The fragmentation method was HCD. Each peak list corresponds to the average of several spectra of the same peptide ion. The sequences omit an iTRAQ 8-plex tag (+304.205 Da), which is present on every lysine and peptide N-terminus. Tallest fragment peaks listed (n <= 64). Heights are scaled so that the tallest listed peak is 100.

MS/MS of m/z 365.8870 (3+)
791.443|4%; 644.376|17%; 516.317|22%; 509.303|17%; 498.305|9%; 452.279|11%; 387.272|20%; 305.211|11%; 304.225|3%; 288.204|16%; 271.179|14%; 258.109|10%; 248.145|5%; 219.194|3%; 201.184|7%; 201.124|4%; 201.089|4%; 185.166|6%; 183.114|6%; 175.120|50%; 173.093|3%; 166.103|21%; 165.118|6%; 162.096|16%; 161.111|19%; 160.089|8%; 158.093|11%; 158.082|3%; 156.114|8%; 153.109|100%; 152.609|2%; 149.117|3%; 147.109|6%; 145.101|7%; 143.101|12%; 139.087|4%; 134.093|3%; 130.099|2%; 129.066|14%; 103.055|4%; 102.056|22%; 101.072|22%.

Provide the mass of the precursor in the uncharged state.
1094.639 Da, from (m/z − 1.00728) × 3.

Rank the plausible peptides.
FGAEVLR
ID confidence: very strong, 99%
Close rivals: none

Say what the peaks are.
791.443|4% n/a; 644.376|17% y6; 516.317|22% y4; 509.303|17% b2; 498.305|9% y4-18; 452.279|11% b1; 387.272|20% y3; 305.211|11% whole tag; 304.225|3% n/a; 288.204|16% y2; 271.179|14% y2-17; 258.109|10% internal GAE; 248.145|5% n/a; 219.194|3% n/a; 201.184|7% n/a; 201.124|4% n/a; 201.089|4% n/a; 185.166|6% n/a; 183.114|6% n/a; 175.120|50% y1; 173.093|3% n/a; 166.103|21% n/a; 165.118|6% n/a; 162.096|16% n/a; 161.111|19% n/a; 160.089|8% n/a; 158.093|11% y1-17; 158.082|3% n/a; 156.114|8% n/a; 153.109|100% n/a; 152.609|2% n/a; 149.117|3% n/a; 147.109|6% n/a; 145.101|7% n/a; 143.101|12% n/a; 139.087|4% n/a; 134.093|3% n/a; 130.099|2% n/a; 129.066|14% n/a; 103.055|4% n/a; 102.056|22% imm. E; 101.072|22% n/a.

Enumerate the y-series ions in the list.
y1, y2, y3, y4 and y6.